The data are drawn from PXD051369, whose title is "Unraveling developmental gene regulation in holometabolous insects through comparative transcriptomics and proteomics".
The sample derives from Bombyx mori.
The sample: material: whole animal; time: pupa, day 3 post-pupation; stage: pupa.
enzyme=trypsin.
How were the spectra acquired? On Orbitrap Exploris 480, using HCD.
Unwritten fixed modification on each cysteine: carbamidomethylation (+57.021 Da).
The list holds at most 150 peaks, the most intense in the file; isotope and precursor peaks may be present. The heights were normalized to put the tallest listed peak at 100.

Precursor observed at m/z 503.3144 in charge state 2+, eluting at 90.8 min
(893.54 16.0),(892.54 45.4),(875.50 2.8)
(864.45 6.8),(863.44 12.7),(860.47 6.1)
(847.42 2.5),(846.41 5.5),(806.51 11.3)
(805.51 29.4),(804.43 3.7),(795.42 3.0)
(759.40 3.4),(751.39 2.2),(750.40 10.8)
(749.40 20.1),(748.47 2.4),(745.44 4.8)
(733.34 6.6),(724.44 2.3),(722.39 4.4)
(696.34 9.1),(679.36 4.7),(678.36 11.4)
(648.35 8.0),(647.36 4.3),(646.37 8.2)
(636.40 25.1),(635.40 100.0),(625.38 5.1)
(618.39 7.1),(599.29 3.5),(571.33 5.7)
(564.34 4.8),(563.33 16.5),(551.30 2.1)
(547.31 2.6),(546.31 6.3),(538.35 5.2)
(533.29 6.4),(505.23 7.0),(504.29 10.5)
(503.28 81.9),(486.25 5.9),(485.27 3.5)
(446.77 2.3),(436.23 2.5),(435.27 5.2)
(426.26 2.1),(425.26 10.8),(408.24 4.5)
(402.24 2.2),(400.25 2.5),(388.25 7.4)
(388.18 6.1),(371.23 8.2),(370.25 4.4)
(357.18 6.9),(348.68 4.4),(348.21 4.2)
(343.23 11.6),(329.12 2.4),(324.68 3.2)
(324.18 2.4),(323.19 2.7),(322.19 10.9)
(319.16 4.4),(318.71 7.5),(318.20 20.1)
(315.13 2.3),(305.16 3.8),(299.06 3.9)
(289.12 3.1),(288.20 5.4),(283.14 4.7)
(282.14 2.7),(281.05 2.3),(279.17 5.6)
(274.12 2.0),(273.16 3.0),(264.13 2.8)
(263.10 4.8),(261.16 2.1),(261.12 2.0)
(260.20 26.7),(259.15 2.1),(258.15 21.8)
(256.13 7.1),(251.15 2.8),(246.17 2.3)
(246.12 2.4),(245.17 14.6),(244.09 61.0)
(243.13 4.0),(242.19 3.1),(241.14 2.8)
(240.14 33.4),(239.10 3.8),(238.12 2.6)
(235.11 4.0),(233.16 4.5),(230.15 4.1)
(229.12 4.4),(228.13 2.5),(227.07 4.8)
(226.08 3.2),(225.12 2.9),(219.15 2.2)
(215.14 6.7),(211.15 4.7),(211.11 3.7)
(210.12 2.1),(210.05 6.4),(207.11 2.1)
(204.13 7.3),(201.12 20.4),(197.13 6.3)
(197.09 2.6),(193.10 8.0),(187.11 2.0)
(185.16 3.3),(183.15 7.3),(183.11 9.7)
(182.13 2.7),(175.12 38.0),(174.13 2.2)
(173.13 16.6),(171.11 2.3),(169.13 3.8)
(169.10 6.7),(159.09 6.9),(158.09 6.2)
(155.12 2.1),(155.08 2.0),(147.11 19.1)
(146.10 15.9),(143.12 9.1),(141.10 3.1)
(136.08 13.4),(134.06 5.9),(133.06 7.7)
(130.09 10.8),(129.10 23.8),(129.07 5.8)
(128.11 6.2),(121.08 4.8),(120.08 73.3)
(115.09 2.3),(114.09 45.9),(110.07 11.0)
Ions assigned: 175.12: y1; 288.20: y2; 425.26: y3; 538.35: y4; 635.40: y5; 318.20: y5^2+; 805.51: y7; 892.54: y8; 446.77: y8^2+; 201.12: b2; 258.15: b3; 371.23: b4; 158.09: y1-NH3; 408.24: y3-NH3; 183.11: b2-H2O; 240.14: b3-H2O; 173.13: a2; 230.15: a3; 343.23: a4; 110.07: imm(H); 174.13: a2 isotope; 241.14: b3-H2O isotope; 259.15: b3 isotope; 318.71: y5^2+ isotope; 426.26: y3 isotope; 636.40: y5 isotope; 806.51: y7 isotope; 893.54: y8 isotope
Ranked matches:
  ISGLPLHIR, probability 0.99
Modified residues: none; Chemical formula: C46H80N14O11; Theoretical neutral mass: 1004.6131 Da; Explained intensity: 34%; Precursor neutral mass: 1004.614 Da; Peptide ends: one end was not made by the enzyme; Order not fixed by the main ion series: none